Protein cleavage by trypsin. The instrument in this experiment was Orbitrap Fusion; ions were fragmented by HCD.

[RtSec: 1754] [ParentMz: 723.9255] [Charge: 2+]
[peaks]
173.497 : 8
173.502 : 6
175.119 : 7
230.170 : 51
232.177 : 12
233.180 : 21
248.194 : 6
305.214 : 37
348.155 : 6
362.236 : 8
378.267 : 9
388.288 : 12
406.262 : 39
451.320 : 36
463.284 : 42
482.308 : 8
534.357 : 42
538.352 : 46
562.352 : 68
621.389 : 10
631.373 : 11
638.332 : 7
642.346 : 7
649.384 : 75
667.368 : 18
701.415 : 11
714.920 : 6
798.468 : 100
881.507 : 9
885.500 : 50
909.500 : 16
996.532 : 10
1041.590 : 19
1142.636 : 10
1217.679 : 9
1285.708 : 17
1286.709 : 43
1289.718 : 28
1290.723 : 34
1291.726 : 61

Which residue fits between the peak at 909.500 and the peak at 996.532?
Taking the difference yields 87.032, in agreement with serine (S), residue mass 87.032.

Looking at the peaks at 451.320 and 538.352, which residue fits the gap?
The spacing comes out at 87.032. That corresponds to serine (S), residue mass 87.032.

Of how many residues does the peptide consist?
8 residues.

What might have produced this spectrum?
(tmtpro)-TGVSPYSK(tmtpro) (confidence 0.99)

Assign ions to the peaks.
- cleaved tag, 305.214
- int(SPY), 348.155
- a1, 378.267
- b1, 406.262
- y1, 451.320
- b2, 463.284
- a3, 534.357
- y2, 538.352
- b3, 562.352
- a4, 621.389
- b4-H2O, 631.373
- b4, 649.384
- y3, 701.415
- precursor-H2O++, 714.920
- y4, 798.468
- a6, 881.507
- y5, 885.500
- b6, 909.500
- b7, 996.532
- y7, 1041.590